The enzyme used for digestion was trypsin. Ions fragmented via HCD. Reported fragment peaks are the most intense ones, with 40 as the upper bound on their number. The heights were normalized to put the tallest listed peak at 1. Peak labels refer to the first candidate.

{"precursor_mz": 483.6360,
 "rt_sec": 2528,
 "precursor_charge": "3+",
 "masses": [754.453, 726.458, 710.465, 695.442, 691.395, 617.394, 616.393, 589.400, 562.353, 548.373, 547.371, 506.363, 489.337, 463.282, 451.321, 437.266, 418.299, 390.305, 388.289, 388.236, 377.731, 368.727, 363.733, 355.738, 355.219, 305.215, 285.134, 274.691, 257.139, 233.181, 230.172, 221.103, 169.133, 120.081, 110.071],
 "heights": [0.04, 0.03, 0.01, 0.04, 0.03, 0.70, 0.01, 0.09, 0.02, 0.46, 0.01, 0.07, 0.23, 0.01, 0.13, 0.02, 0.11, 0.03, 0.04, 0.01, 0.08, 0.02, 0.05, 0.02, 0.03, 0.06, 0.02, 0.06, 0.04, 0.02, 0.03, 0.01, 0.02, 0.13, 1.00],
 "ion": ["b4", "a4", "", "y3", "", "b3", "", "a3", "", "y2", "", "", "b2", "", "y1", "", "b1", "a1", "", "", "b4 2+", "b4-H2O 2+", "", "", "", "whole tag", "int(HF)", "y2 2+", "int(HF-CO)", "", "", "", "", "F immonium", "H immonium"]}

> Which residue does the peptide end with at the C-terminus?
Residue: lysine (K).

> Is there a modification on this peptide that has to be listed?
Yes. Present: a TMTpro tag on the N-terminus and a TMTpro tag on K7.

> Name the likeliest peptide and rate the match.
* (tmtpro)-LAQHFPK(tmtpro)	high, 99%

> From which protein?
Serine/threonine-protein kinase TBK1 (TBK1, Q9UHD2), residues 366 to 372.

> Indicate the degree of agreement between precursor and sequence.
That is an error of +4.5 ppm, since the calculated m/z is 483.6338.

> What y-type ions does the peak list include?
y1, y2 and y3.

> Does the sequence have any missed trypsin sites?
No, none.